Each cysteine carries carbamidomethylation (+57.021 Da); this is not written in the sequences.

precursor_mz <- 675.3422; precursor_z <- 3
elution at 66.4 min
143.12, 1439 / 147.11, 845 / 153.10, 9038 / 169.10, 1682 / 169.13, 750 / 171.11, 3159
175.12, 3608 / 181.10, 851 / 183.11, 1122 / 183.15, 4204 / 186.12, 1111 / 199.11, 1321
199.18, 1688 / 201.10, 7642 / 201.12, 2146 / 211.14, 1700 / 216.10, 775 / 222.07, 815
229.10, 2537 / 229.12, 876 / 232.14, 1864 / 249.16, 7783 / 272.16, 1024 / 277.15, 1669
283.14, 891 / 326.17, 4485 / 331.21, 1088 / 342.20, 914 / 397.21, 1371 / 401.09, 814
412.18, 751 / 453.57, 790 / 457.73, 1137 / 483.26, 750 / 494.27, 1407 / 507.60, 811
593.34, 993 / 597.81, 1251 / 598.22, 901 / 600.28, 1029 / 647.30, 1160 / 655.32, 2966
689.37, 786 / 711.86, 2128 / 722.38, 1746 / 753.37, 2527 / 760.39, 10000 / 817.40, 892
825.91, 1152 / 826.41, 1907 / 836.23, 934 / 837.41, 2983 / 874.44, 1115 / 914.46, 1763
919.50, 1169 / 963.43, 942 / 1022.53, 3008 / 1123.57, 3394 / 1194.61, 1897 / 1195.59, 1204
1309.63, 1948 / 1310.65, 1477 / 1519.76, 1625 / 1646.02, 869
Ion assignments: y1 +R at 175.12, y2 +G at 232.14, y3 +V at 331.21, y4 +Y at 494.27, y5 +V at 593.34, y6 +E at 722.38, y7 +D at 837.41, y8++ +K at 483.26, y9 +G at 1022.53, y10 +T at 1123.57, y11 +A at 1194.61, y11++ at 597.81, y12 +D at 1309.63, y12++ at 655.32, y13++ +L at 711.86, y14 +P at 1519.76, y14++ at 760.39, y15++ +M at 825.91, y16++ +P at 874.44, b2 +LY at 277.15, y15-NH3++ at 817.40, a2 at 249.16, internal PL-CO at 183.15, internal GK at 186.12, internal PM-CO at 201.10, internal LD-CO at 201.12, internal PL at 211.14, internal PM at 229.10, internal LD at 229.12, internal PLD at 326.17, internal PLDA at 397.21, y15++ iso1 at 826.41
Candidate peptides:
1. LYPMPLDATGKDEVYVGR 99%
Bond coverage: 16 of 17
From protein: Aspartate-semialdehyde dehydrogenase (asd, A0A0K2G9M1)
Order not shown by the fragments: L1-Y2

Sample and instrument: Species: Nitrospira moscoviensis. Proteins were subjected to digestion with trypsin. Which instrument? Q Exactive.